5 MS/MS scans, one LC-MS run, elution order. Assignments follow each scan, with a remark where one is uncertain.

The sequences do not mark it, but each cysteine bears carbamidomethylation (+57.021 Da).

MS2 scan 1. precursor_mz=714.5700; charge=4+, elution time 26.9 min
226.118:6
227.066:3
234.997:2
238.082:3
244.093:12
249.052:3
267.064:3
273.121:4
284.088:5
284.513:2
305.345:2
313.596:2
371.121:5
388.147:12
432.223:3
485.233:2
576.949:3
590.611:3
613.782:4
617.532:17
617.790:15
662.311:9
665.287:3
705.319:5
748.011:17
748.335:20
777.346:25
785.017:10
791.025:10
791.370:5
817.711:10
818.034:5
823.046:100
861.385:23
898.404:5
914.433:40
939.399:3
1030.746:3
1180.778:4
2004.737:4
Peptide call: SGQDPQQEQEQERERDPQQEQER with an M+1 precursor - medium
Annotation:
internal PQ: 226.118
internal QD: 244.093
b3+: 273.121
b4-NH3+: 371.121
b4+: 388.147
y3+: 432.223
y15+++: 662.311
y16+++: 705.319
y17+++: 748.011
y12-H2O++: 791.370
y19+++: 823.046
y20+++: 861.385
y7+: 914.433

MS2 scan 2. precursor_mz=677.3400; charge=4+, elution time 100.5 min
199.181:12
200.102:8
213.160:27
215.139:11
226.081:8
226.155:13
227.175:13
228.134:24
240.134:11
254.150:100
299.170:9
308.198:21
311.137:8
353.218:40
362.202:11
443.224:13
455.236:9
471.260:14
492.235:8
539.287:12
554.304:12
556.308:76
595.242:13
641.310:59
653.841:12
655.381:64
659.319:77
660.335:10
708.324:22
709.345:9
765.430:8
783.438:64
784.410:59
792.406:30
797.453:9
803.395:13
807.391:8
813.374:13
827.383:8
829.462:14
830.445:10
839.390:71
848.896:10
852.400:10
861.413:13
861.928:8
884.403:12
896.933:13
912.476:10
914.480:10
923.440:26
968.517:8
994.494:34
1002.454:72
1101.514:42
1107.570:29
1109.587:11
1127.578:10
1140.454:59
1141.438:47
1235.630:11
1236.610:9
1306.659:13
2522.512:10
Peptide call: KENALVQMADGNQAQLAMSHLNGHK with an M+1 precursor - fairly high
Backbone bonds with an ion: 13 of 24
Source protein: Polypyrimidine tract-binding protein 1 (PTBP1, P26599)
Location: 400-424
Residues whose order the peaks leave open: K1-A4, A9-D10, G11-Q13, S19-L21, N22-K25
Annotation:
b2-H2O+: 240.134
internal NAL: 299.170
b4+: 443.224
y4+: 455.236
b5-NH3+: 539.287
b5+: 556.308
y12++: 653.841
b6+: 655.381
y13-NH3++: 709.345
b7-H2O+: 765.430
b7+: 783.438
y7+: 792.406
y15++: 803.395
y16-NH3++: 852.400
b8+: 914.480
y8+: 923.440
y9+: 994.494
y10+: 1107.570
y11+: 1235.630
y12+: 1306.659

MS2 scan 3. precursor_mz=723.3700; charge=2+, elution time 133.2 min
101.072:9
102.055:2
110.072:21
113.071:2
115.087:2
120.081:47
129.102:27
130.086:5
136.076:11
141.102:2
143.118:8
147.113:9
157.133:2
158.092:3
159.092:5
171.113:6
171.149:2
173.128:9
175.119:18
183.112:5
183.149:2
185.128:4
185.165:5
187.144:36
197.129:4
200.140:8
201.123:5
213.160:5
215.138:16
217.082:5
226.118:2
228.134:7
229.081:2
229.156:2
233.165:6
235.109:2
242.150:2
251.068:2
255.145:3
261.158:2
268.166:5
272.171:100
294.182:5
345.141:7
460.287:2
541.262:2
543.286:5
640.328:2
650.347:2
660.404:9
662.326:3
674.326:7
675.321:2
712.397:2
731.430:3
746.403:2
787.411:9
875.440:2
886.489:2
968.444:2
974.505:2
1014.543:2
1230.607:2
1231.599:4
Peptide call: TITDQVLMGVDPR with an M+1 precursor - medium; else TITDQ[+0.9840]VLMGVDPR - very low
The 1 Da shift has two readings: isotope or deamidation.
Source protein: Apoptosis facilitator Bcl-2-like protein 14 (BCL2L14, Q9BZR8)
Location: 248-260
Annotation (first sequence):
Imm-Q: 101.072
y1-NH3+: 158.092
y1+: 175.119
internal VL-CO: 185.165
a2+: 187.144
b2-H2O+: 197.129
internal QV-CO: 200.140
internal VL: 213.160
b2+: 215.138
internal TD: 217.082
internal QV: 228.134
y2-NH3+: 255.145
y2+: 272.171
internal TDQ: 345.141
b5-H2O+: 541.262
y5+: 543.286
b6-H2O+: 640.328
y6+: 674.326
y7+: 787.411
y8+: 886.489
y9+: 1014.543
y11+: 1230.607
y11+ M+1: 1231.599

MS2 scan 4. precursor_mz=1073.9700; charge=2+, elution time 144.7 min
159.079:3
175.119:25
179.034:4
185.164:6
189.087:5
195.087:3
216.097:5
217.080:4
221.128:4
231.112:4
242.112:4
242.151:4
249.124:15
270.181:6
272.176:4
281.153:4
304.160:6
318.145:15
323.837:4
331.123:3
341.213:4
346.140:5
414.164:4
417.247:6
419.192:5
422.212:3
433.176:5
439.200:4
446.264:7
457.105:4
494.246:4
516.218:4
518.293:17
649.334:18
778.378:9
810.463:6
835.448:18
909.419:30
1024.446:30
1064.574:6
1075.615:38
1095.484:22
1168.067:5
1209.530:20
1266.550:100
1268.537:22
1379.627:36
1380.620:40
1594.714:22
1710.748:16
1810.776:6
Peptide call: STFTDSQLGNADMEMTLER with an M+1 precursor - medium; else STFTDSQ[+0.9840]LGNADMEMTLER - very low
The 1 Da shift has two readings: isotope or deamidation.
Source protein: Plakophilin-2 (PKP2, Q99959)
Location: 337-355
Annotation (first sequence):
y1+: 175.119
b2+: 189.087
internal SQ: 216.097
internal TD: 217.080
internal TF-CO: 221.128
internal TF-H2O: 231.112
internal QL: 242.151
internal TF: 249.124
y2+: 304.160
b3-H2O+: 318.145
internal DSQ: 331.123
y3+: 417.247
b4-H2O+: 419.192
y4+: 518.293
y5+: 649.334
y6+: 778.378
y7+: 909.419
y8+: 1024.446
y9+: 1095.484
y10+: 1209.530
y11+: 1266.550
y12+: 1379.627
y12+ M+1: 1380.620
y14+: 1594.714
y16+: 1810.776

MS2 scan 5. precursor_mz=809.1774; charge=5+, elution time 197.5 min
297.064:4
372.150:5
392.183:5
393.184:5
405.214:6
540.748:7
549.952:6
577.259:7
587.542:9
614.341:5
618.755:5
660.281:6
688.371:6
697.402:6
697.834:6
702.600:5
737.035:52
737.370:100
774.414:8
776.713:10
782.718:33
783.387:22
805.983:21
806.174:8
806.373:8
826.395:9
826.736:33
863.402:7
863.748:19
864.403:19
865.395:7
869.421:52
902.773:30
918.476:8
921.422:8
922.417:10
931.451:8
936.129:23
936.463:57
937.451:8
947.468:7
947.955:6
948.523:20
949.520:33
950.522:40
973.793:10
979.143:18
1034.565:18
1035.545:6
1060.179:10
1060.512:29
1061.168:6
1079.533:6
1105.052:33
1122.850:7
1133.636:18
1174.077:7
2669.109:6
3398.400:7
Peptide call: KEFGDTGEGWETVEMHPAYTEEELRRFEEELAAR - fairly high
Backbone bonds with an ion: 11 of 33
Source protein: Nucleobindin-1 (NUCB1, Q02818)
Location: 324-357
Residues whose order the peaks leave open: K1-F3, G4-D5, T6-E8, G9-W10, T12-V13, P17-E21, E22-E28, E29-R34
Annotation:
b3+: 405.214
y13+++: 549.952
b5+: 577.259
b11++: 618.755
b12-H2O++: 660.281
y6+: 688.371
y18+++: 737.035
y18+++ M+1: 737.370
y19+++: 782.718
y20+++: 826.395
y21+++: 869.421
y23+++: 936.129
y23+++ M+1: 936.463
y24+++: 979.143
y26+++: 1060.179
y26+++ M+1: 1060.512
y18++: 1105.052

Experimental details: The sample was sourced from Homo sapiens. Experimental condition: material: colon mucosa biopsy (sigmoid); clinical group: healthy control; method: nanoLC C18, Q Exactive Plus, positive DDA, label-free. Proteolysis: trypsin. The peptide ions were fragmented by HCD.